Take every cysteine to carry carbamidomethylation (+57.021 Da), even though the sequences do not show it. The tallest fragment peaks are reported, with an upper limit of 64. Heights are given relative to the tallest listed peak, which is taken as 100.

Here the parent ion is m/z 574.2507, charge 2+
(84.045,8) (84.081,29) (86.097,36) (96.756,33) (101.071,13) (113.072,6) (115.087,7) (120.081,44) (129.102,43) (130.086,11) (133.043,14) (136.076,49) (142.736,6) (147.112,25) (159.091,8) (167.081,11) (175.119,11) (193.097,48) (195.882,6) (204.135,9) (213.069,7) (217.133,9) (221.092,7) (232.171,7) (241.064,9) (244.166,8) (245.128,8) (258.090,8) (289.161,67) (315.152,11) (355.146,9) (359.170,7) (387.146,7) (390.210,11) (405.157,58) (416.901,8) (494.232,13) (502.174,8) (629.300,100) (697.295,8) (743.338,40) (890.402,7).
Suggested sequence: CPFNPQDNR, very high, 99%
Monoisotopic mass: 1146.4876 Da; Matched intensity: 52%; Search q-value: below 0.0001; Measured neutral mass: 1146.487 Da; Stretches of unproven order: P5-D7
Labelled peaks: 175.119 (y1) | 289.161 (y2) | 629.300 (y5) | 315.152 (y5^2+) | 743.338 (y6) | 890.402 (y7) | 494.232 (y8^2+) | 258.090 (b2) | 405.157 (b3) | 387.146 (b3-H2O) | 502.174 (b4-NH3) | 133.043 (a1) | 217.133 (internal-PF-CO) | 245.128 (internal-PF) | 359.170 (internal-PFN) | 84.045 (immonium Q-NH3) | 101.071 (immonium Q) | 120.081 (immonium F)

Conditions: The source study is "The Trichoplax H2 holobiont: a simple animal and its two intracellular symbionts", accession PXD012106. Species sampled: Trichoplax sp. H2. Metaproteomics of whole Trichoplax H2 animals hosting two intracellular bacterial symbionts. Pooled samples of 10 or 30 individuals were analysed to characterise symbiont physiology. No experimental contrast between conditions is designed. Sample conditions: material: whole animals. Peptides were generated by digestion with trypsin. Run on Q Exactive, fragmented with HCD.